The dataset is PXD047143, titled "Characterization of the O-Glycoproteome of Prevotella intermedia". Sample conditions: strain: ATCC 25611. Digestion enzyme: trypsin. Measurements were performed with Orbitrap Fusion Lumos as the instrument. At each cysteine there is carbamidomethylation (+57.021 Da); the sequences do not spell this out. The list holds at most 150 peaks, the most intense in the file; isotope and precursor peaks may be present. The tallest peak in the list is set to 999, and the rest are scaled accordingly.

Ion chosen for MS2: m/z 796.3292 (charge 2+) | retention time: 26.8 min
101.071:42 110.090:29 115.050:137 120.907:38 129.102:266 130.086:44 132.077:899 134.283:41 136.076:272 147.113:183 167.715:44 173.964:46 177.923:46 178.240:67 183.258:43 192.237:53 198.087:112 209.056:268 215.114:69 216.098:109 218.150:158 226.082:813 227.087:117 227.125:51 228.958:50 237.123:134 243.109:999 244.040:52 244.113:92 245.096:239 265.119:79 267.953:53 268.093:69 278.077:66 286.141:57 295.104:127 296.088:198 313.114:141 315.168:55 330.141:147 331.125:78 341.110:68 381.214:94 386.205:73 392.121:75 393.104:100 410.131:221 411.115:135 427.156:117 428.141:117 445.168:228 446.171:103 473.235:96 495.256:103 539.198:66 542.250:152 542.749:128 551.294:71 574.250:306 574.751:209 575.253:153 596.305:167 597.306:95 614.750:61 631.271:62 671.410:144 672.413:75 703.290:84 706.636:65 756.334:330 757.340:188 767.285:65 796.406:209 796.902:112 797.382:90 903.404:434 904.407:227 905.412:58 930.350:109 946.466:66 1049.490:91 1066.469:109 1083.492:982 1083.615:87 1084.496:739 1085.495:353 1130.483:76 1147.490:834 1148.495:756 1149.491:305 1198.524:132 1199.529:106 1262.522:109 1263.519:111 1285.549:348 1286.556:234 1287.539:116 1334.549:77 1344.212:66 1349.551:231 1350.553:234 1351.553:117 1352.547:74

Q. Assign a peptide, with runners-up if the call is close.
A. NQSDPM(+15.99)FCTNYAK
Probability correct: 95%
Other contenders: nothing close

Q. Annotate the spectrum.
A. 101.071 Imm-Q | 129.102 y1-H2O | 130.086 y1-NH3 | 136.076 Imm-Y | 147.113 y1 | 198.087 internal QS-H2O | 215.114 a2 | 216.098 internal QS | 218.150 y2 | 226.082 b2-NH3 | 227.087 b2-NH3 M+1 | 243.109 b2 | 244.113 b2 M+1 | 245.096 internal PM(+15.99) | 313.114 b3-NH3 | 330.141 b3 | 331.125 internal QSD | 381.214 y3 | 427.156 b4-H2O | 428.141 b4-NH3 | 445.168 b4 | 446.171 b4 M+1 | 495.256 y4 | 542.250 y9-CH4SO^2+ | 542.749 y9-CH4SO^2+ M+1 | 574.250 y9^2+ | 574.751 y9^2+ M+1 | 575.253 y9^2+ M+2 | 596.305 y5 | 597.306 y5 M+1 | 756.334 y6 | 757.340 y6 M+1 | 767.285 internal PM(+15.99)FCTN | 903.404 y7 | 904.407 y7 M+1 | 905.412 y7 M+2 | 1083.492 y9-CH4SO | 1084.496 y9-CH4SO M+1 | 1085.495 y9-CH4SO M+2 | 1147.490 y9 | 1148.495 y9 M+1 | 1149.491 y9 M+2 | 1198.524 y10-CH4SO | 1199.529 y10-CH4SO M+1 | 1262.522 y10 | 1263.519 y10 M+1 | 1285.549 y11-CH4SO | 1286.556 y11-CH4SO M+1 | 1349.551 y11 | 1350.553 y11 M+1 | 1351.553 y11 M+2 | 1352.547 y11 M+3

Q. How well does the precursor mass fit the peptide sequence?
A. -0.3 ppm, based on a calculated m/z of 796.3294.

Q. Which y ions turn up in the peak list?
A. y1, y2, y3, y4, y5, y6, y7, y9, y10 and y11.

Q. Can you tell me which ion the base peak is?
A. The ion observed at m/z 243.109 is b2. It represents the first 2 residues (NQ), charge 1+.

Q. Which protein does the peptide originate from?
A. Hemin-binding protein (CUC04_01960, A0A2G9IES4), residues 388 to 400 (shared; other genes: 4).